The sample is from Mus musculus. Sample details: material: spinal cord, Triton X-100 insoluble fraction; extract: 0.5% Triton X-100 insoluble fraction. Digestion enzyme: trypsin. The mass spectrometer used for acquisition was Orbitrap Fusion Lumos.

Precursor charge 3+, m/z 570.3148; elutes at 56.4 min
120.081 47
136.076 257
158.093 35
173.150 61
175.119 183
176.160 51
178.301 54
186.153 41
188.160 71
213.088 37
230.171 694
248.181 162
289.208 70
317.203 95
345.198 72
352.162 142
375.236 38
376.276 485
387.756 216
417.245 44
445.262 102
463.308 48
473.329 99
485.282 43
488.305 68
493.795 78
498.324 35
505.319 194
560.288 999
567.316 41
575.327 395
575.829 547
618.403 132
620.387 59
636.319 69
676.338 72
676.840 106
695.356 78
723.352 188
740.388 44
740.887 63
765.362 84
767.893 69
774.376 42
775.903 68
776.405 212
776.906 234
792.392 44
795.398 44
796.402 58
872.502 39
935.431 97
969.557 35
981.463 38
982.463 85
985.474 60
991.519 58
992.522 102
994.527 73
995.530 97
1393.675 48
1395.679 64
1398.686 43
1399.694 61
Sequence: [TMT6plex]-SQDYPDRLEK[TMT6plex]
Certainty: near certain
Next best: none in contention
PTMs: a TMT 6/10/11-plex tag on the N-terminus and a TMT 6/10/11-plex tag on K10
Chemical formula: C69[13C]8H123N17[15N]2O24
Theoretical neutral mass: 1707.9197 Da
Share of listed intensity explained: 59%
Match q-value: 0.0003
Source protein: Regulating synaptic membrane exocytosis protein 1 (Rims1, Q99NE5)
Position in protein: 346-355
Protein's organism: Mus musculus
Residues whose order the peaks leave open: P5-D6
Annotation:
136.076: Y immonium
213.088: int PD
230.171: cleaved tag
289.208: a1
317.203: b1
376.276: y1
387.756: y4^2
445.262: b2
485.282: y6-NH3^2
493.795: y6^2
505.319: y2
560.288: b3
575.327: y7^2
575.829: y7^2 isotope
618.403: y3
695.356: a4
723.352: b4
872.502: y5-NH3
935.431: b6
969.557: y6-NH3